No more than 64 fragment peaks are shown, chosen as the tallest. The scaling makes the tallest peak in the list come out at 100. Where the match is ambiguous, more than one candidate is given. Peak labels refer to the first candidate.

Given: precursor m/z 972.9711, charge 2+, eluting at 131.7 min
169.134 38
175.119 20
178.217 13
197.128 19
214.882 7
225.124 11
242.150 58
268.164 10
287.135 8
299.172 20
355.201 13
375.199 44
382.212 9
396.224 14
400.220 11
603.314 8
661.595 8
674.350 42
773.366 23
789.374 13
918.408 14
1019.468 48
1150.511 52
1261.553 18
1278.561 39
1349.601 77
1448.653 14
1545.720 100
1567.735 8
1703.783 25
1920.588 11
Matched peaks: 175.12 y1, 375.20 y3, 603.31 y5, 674.35 y6, 789.37 y7, 918.41 y8, 1019.47 y9, 1150.51 y10, 1278.56 y11, 1349.60 y12, 1448.65 y13, 1545.72 y14, 773.37 y14^2, 1703.78 y16, 242.15 b2, 299.17 b3, 400.22 b4, 287.14 y2-NH3, 1261.55 y11-NH3, 225.12 b2-NH3, 382.21 b4-H2O, 169.13 PV-CO internal, 197.13 PV internal, 268.16 PVA internal, 355.20 GTPV internal, 396.22 PVAQ internal
Top hit: LQGTPVAQMTEDAIDAER
Chance of being right: 99%
Elemental formula: C80H133N23O31S; Theoretical neutral mass: 1943.9259 Da; Error: +0.9 ppm; Explained intensity: 94%; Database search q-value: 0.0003; Peptide ends: one end was not made by the enzyme; Order not shown by the fragments: L1-Q2, I14-D15, A16-E17

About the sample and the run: The origin of the sample is Macaca mulatta. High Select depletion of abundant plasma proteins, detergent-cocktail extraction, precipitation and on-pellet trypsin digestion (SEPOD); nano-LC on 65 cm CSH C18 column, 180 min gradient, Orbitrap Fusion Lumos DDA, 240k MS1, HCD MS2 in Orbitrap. Proteolytic enzyme: trypsin. Fragmentation by HCD; spectra measured on Orbitrap Fusion Lumos.